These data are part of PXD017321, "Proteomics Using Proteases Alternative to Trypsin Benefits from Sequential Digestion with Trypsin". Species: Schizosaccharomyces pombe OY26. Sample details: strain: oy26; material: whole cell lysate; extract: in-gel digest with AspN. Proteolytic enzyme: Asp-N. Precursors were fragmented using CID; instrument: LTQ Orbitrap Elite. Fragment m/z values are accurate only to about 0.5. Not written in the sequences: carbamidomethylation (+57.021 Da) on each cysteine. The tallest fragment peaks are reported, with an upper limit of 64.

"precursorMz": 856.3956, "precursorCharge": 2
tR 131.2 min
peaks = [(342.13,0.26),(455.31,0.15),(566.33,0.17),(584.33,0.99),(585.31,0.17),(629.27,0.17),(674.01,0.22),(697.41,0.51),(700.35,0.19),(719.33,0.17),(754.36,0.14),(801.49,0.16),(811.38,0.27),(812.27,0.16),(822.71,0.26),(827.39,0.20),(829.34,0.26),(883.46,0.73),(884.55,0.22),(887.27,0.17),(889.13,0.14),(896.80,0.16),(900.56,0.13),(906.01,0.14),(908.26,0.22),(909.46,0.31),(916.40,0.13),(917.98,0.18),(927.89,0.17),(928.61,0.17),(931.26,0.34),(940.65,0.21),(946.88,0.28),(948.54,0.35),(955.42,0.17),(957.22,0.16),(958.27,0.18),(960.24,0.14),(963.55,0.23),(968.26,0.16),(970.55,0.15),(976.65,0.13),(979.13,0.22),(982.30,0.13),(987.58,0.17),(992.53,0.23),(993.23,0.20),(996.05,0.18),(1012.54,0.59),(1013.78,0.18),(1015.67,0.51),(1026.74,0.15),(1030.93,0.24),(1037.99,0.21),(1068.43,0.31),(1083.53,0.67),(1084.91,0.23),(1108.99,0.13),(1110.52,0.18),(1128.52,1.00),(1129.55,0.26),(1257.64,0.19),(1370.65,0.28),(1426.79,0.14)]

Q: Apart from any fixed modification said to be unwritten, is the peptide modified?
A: None.

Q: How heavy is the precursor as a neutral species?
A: 1710.777 Da, obtained as 2 × (m/z − 1.00728).

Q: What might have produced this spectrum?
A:
* DAVEDVAEWLEIHGE, very high

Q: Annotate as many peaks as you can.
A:
342.13  y3
455.31  y4
584.33  y5
697.41  y6
883.46  y7
1012.54  y8
1083.53  y9
1426.79  y12
629.27  b6
700.35  b7
829.34  b8
1128.52  b10
1257.64  b11
1370.65  b12
566.33  y5-18
811.38  b8-18
1110.52  b10-18
754.36  b13^2 or y13-18^2
585.31  y5+i
812.27  b8-18+i
884.55  y7+i
1129.55  b10+i

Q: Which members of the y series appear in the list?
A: y3, y4, y5, y6, y7, y8, y9 and y12.

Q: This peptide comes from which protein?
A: Endoplasmic reticulum chaperone BiP (bip1, P36604), residues 601 to 615.